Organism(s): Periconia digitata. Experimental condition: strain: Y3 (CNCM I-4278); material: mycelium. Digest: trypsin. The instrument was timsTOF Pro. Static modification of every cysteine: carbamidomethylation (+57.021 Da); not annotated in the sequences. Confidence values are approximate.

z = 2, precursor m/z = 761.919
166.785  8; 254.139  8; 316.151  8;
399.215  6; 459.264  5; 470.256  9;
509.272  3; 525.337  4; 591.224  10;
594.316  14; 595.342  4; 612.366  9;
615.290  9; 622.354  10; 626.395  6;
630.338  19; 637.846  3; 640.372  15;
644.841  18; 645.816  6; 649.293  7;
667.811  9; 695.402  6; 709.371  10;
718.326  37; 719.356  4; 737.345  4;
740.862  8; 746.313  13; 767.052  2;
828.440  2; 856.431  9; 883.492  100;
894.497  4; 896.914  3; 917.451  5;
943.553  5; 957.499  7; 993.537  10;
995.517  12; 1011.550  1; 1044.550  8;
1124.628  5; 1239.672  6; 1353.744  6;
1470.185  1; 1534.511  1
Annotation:
y6	630.338
y9	883.492
y10	1011.550
y11	1124.628
y12	1239.672
b6	640.372
y10-H2O	993.537
b6-H2O	622.354
internal-SDI	316.151
internal-PGVPAS	509.272
Putative IDs: {"AVLDLQPGVPASDIK": "85%", "other": "15%"}
Formula: C68H115N17O22; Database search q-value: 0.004; Taxon: Periconia digitata; Precursor neutral mass: 1521.823 Da; Peptide ends: one end was not made by the enzyme; Order taken from the database: A1-L3, P7-V9, P10-K15